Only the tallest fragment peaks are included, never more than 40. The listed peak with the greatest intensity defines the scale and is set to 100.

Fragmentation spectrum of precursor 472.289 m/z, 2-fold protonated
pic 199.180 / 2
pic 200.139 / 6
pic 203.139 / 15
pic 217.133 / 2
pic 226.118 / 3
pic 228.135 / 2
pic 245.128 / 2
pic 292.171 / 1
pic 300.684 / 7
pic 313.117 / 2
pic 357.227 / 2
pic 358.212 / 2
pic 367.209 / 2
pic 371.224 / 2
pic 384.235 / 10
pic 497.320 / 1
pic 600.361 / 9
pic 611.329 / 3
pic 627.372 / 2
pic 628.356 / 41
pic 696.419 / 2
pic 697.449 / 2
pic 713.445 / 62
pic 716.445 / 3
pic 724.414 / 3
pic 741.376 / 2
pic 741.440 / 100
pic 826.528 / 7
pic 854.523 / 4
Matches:
1. NLRPFLLA	0.50
2. NLRPFLIA	0.50
Leucine and isoleucine cannot be told apart here.
Fragment assignments under the best match: 203.139 is y2, 716.445 is y6, 228.135 is b2, 384.235 is b3, 628.356 is b5, 741.440 is b6, 371.224 is b6^2, 854.523 is b7, 367.209 is b3-17, 611.329 is b5-17, 724.414 is b6-17, 200.139 is a2, 600.361 is a5, 713.445 is a6, 826.528 is a7, 217.133 is internal PF-28, 245.128 is internal PF, 358.212 is internal PFL

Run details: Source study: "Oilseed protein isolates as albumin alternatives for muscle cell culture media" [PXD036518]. Cleavage enzyme: trypsin. Note that the data were acquired on Orbitrap Exploris 480 with HCD fragmentation.